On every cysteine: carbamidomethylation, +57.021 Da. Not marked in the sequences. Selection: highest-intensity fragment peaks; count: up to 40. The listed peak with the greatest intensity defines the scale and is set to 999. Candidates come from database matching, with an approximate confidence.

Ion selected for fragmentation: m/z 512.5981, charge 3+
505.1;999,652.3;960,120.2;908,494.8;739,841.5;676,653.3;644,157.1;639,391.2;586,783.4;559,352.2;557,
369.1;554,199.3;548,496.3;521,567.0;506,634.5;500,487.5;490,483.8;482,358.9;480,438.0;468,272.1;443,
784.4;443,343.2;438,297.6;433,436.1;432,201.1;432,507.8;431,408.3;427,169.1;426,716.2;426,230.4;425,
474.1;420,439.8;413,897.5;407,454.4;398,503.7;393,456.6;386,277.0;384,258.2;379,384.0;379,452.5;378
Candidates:
  GDVAPTVLMFTQEK | 0.90
Chemical formula: C68H110N16O22S
Monoisotopic mass: 1534.7701 Da
Error: +1.5 ppm
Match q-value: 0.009
Order not shown by the fragments: G1-V3, P5-L8, F10-T11, Q12-K14
Identified fragments: 652.3 -> y5; 783.4 -> y6; 272.1 -> b3; 343.2 -> b4; 567.0 -> b11^2; 120.2 -> imm F

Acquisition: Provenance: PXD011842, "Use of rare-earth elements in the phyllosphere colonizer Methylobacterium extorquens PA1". The material is from Methylorubrum extorquens PA1. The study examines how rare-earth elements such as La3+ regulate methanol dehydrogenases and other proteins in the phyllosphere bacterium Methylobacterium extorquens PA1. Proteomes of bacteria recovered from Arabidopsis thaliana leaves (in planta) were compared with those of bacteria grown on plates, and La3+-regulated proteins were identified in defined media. The sample: strain: PA1; material: bacterial cells. Digestion enzyme: trypsin. Instrument = Orbitrap Fusion; fragmentation = HCD. Fragment m/z values are accurate only to about 0.5.